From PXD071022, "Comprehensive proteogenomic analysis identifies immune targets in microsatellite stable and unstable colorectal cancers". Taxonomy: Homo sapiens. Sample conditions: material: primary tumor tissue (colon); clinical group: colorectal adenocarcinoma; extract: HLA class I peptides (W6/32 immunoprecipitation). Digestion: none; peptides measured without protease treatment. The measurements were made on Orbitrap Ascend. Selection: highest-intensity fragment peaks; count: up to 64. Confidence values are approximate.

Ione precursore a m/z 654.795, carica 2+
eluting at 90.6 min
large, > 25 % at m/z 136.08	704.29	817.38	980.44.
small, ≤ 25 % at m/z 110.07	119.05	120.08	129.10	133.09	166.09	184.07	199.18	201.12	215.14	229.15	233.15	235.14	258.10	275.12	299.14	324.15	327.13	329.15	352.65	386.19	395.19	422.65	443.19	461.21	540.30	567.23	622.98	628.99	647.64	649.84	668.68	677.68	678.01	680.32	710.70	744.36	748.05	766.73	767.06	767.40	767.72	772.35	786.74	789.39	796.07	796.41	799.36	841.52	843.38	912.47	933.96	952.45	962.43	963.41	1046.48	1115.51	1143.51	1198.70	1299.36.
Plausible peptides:
1. HHWNEIYYF 99%
Modifications: none; Theoretical neutral mass: 1307.5724 Da; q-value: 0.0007; Protein's organism: Homo sapiens; Order taken from the database: N4-E5
Labelled peaks: y1 166.09, y2 329.15, b2 275.12, b3 461.21, b5 704.29, b5++ 352.65, b6 817.38, b7 980.44, b8 1143.51, b3-H2O 443.19, b6-H2O 799.36, b7-H2O 962.43, b7-NH3 963.41, a7 952.45, a8 1115.51, YY-CO internal 299.14, HW internal 324.15, YY internal 327.13, HWNE internal 567.23, imm. H 110.07, imm. F 120.08, imm. Y 136.08